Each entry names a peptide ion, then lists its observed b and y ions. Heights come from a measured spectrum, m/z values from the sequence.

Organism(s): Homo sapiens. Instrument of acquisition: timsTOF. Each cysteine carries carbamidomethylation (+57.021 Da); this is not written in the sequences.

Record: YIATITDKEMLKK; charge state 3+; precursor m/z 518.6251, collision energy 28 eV
277.155 / 0.593 <b2>
496.776 / 0.150 <y8^2>
518.271 / 1.000 <b9^2>
553.318 / 0.421 <y9^2>
603.842 / 0.800 <y10^2>
639.360 / 0.764 <y11^2>
648.375 / 0.507 <y5>
695.902 / 0.807 <y12^2>
891.497 / 0.800 <y7>
992.544 / 0.564 <y8>

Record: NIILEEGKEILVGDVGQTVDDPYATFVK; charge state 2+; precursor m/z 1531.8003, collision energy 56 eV
454.302 / 0.390 <b4>
494.297 / 1.000 <y4>
565.334 / 0.711 <y5>
583.345 / 0.417 <b5>
712.388 / 0.481 <b6>
825.451 / 0.625 <y7>
940.477 / 0.471 <y8>
1026.547 / 0.438 <b9>
1055.504 / 0.278 <y9>
1139.631 / 0.214 <b10>
1252.715 / 0.267 <b11>
1255.620 / 0.246 <y11>
1351.783 / 0.353 <b12>
1408.805 / 0.166 <b13>
1440.701 / 0.481 <y13>
1523.832 / 0.144 <b14>
1539.769 / 0.348 <y14>
1622.900 / 0.128 <b15>

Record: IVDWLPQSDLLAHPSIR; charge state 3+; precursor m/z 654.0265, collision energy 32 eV
328.187 / 0.436 <b3>
397.238 / 0.337 <y7^2>
472.288 / 0.206 <y4>
514.266 / 0.111 <b4>
609.347 / 0.141 <y5>
618.838 / 0.220 <y11^2>
627.350 / 0.091 <b5>
667.365 / 1.000 <y12^2>
680.384 / 0.125 <y6>
723.907 / 0.131 <y13^2>
724.403 / 0.202 <b6>
793.468 / 0.085 <y7>
816.946 / 0.143 <y14^2>
874.460 / 0.095 <y15^2>
906.552 / 0.220 <y8>
923.994 / 0.287 <y16^2>
1108.611 / 0.069 <y10>
1236.670 / 0.162 <y11>
1333.722 / 0.105 <y12>

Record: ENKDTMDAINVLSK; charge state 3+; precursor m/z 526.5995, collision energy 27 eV
347.229 / 0.604 <y3>
446.297 / 0.281 <y4>
560.340 / 0.323 <y5>
588.262 / 0.438 <b5>
673.424 / 0.927 <y6>
744.461 / 0.917 <y7>
859.488 / 0.896 <y8>
905.367 / 1.000 <b8>

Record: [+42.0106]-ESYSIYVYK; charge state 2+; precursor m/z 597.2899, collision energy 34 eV
259.092 / 0.212 <b2>
310.176 / 0.690 <y2>
409.245 / 0.879 <y3>
422.156 / 0.237 <b3>
509.188 / 0.245 <b4>
572.308 / 0.358 <y4>
685.392 / 0.464 <y5>
772.424 / 1.000 <y6>
935.487 / 0.489 <y7>
1022.519 / 0.234 <y8>

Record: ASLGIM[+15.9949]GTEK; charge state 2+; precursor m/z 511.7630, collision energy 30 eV
329.182 / 0.198 <b4>
377.203 / 0.138 <y3>
694.344 / 1.000 <y6>
747.371 / 0.035 <b8>
864.450 / 0.289 <y8>
876.413 / 0.044 <b9>

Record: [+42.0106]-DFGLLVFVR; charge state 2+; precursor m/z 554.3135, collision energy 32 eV
305.113 / 0.645 <b2>
362.135 / 0.891 <b3>
421.256 / 0.699 <y3>
475.219 / 0.432 <b4>
520.324 / 1.000 <y4>
633.408 / 0.847 <y5>
687.371 / 0.366 <b6>
746.492 / 0.410 <y6>
803.514 / 0.771 <y7>
834.440 / 0.350 <b7>

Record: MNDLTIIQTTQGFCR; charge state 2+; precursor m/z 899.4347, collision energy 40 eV
246.091 / 0.148 <b2>
335.150 / 0.181 <y2>
361.118 / 0.549 <b3>
474.202 / 0.344 <b4>
482.218 / 0.133 <y3>
539.240 / 0.766 <y4>
575.249 / 0.425 <b5>
667.298 / 0.181 <y5>
688.333 / 0.452 <b6>
768.346 / 0.291 <y6>
801.417 / 0.385 <b7>
869.393 / 0.489 <y7>
929.476 / 0.309 <b8>
997.452 / 1.000 <y8>
1030.524 / 0.133 <b9>
1110.536 / 0.477 <y9>
1223.620 / 0.348 <y10>
1259.630 / 0.077 <b11>
1316.651 / 0.054 <b12>
1324.668 / 0.175 <y11>
1437.752 / 0.041 <y12>
1463.720 / 0.130 <b13>
1552.779 / 0.094 <y13>

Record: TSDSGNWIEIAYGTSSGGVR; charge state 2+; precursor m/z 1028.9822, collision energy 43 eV
720.363 / 0.769 <y8>
748.290 / 1.000 <b7>
861.374 / 0.945 <b8>
954.464 / 0.428 <y10>
990.416 / 0.461 <b9>
1103.500 / 0.945 <b10>
1196.591 / 0.604 <y12>
1309.675 / 0.659 <y13>

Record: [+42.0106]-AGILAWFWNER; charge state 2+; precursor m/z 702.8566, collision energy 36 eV
284.160 / 0.728 <b3>
304.162 / 0.233 <y2>
397.245 / 1.000 <b4>
418.204 / 0.208 <y3>
468.282 / 0.534 <b5>
604.284 / 0.290 <y4>
654.361 / 0.835 <b6>
751.352 / 0.556 <y5>
801.429 / 0.362 <b7>
937.432 / 0.362 <y6>
987.509 / 0.179 <b8>
1008.469 / 0.480 <y7>
1121.553 / 0.419 <y8>

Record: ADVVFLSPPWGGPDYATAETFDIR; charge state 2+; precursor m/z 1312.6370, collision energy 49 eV
385.208 / 0.548 <b4>
532.277 / 0.220 <b5>
645.361 / 0.173 <b6>
732.393 / 0.232 <b7>
952.473 / 0.173 <y8>
1023.511 / 1.000 <y9>
1169.599 / 0.262 <b11>
1455.675 / 0.292 <y13>

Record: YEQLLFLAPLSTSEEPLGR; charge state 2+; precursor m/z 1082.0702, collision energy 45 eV
421.172 / 0.519 <b3>
442.277 / 0.454 <y4>
534.256 / 0.385 <b4>
571.320 / 0.401 <y5>
647.340 / 0.347 <b5>
700.362 / 0.176 <y6>
787.394 / 0.302 <y7>
794.408 / 0.271 <b6>
888.442 / 0.111 <y8>
907.492 / 0.290 <b7>
975.474 / 0.565 <y9>
978.529 / 1.000 <b8>
1075.582 / 0.149 <b9>
1088.558 / 0.172 <y10>
1185.611 / 0.450 <y11>
1256.648 / 0.599 <y12>
1369.732 / 0.237 <y13>
1516.801 / 0.298 <y14>
1629.885 / 0.134 <y15>

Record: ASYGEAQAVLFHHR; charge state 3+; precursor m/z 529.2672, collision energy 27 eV
298.656 / 0.231 <y4^2>
312.178 / 0.431 <y2>
322.140 / 0.171 <b3>
379.161 / 0.484 <b4>
404.732 / 0.260 <y6^2>
449.237 / 0.292 <y3>
504.280 / 0.207 <y8^2>
508.204 / 0.227 <b5>
539.799 / 0.400 <y9^2>
596.305 / 0.207 <y4>
604.320 / 0.173 <y10^2>
632.831 / 1.000 <y11^2>
709.389 / 0.202 <y5>
714.363 / 0.304 <y12^2>
757.879 / 0.253 <y13^2>
808.458 / 0.133 <y6>
877.405 / 0.234 <b9>
879.495 / 0.292 <y7>
1007.553 / 0.080 <y8>
1264.655 / 0.202 <y11>

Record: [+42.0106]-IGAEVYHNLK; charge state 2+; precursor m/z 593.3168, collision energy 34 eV
213.123 / 0.406 <b2>
284.160 / 0.280 <b3>
374.240 / 0.120 <y3>
413.203 / 0.229 <b4>
511.299 / 0.246 <y4>
512.271 / 0.326 <b5>
674.362 / 0.074 <y5>
675.335 / 0.191 <b6>
773.430 / 1.000 <y6>
812.394 / 0.143 <b7>
902.473 / 0.269 <y7>
926.437 / 0.186 <b8>
973.510 / 0.411 <y8>
1030.532 / 0.317 <y9>